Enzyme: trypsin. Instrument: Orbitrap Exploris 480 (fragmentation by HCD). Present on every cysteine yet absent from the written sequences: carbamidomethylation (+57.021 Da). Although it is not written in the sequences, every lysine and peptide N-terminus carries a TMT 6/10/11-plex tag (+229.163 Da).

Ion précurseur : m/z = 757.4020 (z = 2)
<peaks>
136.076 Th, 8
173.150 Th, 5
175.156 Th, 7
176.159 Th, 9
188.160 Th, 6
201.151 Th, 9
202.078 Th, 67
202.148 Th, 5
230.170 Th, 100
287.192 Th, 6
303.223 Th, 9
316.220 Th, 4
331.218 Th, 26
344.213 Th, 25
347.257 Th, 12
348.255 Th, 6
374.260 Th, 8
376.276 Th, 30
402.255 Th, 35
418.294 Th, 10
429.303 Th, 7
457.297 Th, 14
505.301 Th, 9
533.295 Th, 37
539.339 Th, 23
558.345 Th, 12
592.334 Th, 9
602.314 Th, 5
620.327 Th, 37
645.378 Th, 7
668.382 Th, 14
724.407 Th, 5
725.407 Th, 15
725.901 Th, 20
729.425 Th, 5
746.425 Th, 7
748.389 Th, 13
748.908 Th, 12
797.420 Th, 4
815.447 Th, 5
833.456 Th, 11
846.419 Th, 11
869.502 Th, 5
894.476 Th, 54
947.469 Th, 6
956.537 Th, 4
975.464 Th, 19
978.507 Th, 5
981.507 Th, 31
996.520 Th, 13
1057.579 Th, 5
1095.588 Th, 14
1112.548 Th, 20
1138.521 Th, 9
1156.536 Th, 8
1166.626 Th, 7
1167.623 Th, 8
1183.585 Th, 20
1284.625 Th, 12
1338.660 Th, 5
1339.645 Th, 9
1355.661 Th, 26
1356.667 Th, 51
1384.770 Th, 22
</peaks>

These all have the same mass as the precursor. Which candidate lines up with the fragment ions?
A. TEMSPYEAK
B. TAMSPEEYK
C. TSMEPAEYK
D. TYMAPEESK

The peptide is TAMSPEEYK (B). Match counts for b and y ions: 4 for A, 15 for B, 8 for C and 4 for D.

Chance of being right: 99%
Labelled peaks:
136.08: Imm-Y
230.17: cleaved tag
303.22: a1
331.22: b1
374.26: a2
376.28: y1
402.26: b2
505.30: a3
533.30: b3
539.34: y2
592.33: a4
602.31: b4-H2O
620.33: b4
668.38: y3
748.39: parent-H2O++
797.42: y4
846.42: b6
894.48: y5
947.47: a7
975.46: b7
981.51: y6
1112.55: y7
1138.52: b8
1183.59: y8